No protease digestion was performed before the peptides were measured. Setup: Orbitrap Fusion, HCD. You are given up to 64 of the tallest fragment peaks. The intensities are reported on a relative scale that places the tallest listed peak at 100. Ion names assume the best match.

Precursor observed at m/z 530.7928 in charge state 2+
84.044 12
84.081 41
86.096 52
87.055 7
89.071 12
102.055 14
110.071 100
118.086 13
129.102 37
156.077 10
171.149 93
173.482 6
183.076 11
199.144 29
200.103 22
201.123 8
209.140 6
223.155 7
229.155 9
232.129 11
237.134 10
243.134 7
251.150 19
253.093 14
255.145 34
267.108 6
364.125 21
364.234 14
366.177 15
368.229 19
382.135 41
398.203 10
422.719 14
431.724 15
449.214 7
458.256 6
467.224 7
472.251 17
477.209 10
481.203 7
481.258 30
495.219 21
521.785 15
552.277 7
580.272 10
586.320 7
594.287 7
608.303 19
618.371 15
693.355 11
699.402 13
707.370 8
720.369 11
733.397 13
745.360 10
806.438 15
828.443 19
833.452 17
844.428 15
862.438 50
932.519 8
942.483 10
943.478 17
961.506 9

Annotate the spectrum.
y1 = 118.086 | y2 = 255.145 | y3 = 368.229 | y5 = 618.371 | y6 = 733.397 | y7 = 862.438 | y7^2 = 431.724 | y8 = 961.506 | y8^2 = 481.258 | b2 = 199.144 | b5 = 580.272 | b6 = 693.355 | b7 = 806.438 | b8^2 = 472.251 | y2-H2O = 237.134 | y7-H2O = 844.428 | y7-H2O^2 = 422.719 | a2 = 171.149 | a5 = 552.277 | parent-H2O^2 = 521.785 | internal HI-CO = 223.155 | internal HI = 251.150 | internal DH = 253.093 | internal EDH-H2O = 364.125 | internal HIL = 364.234 | internal DHI = 366.177 | internal EDH = 382.135 | internal VEDH = 481.203 | internal EDHI = 495.219 | immonium E-H2O = 84.044 | immonium L/I = 86.096 | immonium E = 102.055 | immonium H = 110.071

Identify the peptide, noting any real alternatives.
  VVEDHILHV [almost certain]

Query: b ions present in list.
b2, b5, b6, b7 and b8.